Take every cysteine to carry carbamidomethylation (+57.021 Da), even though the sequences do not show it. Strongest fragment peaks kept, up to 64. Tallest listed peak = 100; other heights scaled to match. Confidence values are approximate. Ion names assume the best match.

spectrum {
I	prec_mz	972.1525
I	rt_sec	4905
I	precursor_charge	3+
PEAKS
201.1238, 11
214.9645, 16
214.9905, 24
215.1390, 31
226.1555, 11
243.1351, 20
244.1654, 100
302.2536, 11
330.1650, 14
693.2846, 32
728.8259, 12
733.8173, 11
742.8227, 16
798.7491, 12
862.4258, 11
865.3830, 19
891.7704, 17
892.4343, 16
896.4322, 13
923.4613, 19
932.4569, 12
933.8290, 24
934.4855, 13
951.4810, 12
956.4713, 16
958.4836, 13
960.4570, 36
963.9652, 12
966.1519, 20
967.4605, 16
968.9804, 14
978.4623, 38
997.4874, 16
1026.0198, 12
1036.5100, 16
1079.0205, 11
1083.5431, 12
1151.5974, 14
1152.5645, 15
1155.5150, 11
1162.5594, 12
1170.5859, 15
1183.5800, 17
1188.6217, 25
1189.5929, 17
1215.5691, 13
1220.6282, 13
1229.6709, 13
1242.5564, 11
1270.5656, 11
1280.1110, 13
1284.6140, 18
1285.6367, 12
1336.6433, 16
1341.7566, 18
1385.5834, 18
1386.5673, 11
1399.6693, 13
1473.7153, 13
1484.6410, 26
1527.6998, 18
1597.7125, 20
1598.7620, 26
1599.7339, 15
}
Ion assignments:
* 244.17 = y2 +PK
* 1036.51 = y8
* 1183.58 = y9 +F
* 1284.61 = y10 +T
* 1399.67 = y11 +D
* 1527.70 = y13 +GA
* 1598.76 = y14 +A
* 968.98 = y17²⁺ +PLK
* 1151.60 = y20²⁺ +HDI
* 1336.64 = y23²⁺ +SPW
* 243.14 = b2 +EI
* 330.17 = b3 +S
* 865.38 = b7
* 978.46 = b8 +I
* 1188.62 = b10 +PL
* 226.16 = y2-H2O
* 960.46 = b8-H2O
* 1170.59 = b10-H2O
* 215.14 = a2
* 966.15 = parent-H2O³⁺
* 201.12 = int(IS)
Possible sequences:
  EISPWHDIPLKAGADTFNYICEIPK, probability 0.99
Modified residues: only the fixed ones; Molecular formula: C134H200N32O39S; Theoretical neutral mass: 2913.4371 Da; Mass error: -0.5 ppm; Backbone bonds with an ion: 13 of 24; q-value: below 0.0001; Organism: Ectocarpus siliculosus; Residues the ladder does not order: E1-I2, P4-W5, H6-D7, P9-L10, G13-A14, N18-I23, P24-K25

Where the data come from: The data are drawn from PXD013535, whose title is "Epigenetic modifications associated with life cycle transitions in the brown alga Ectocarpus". The biological material was derived from Ectocarpus siliculosus. Sample details: strain: Ec32; material: histones from isolated nuclei; extract: acid-extracted histones, SDS-PAGE gel band, protease digest. Enzyme: trypsin. For these measurements the instrument was Q Exactive HF-X and fragmentation was done by HCD.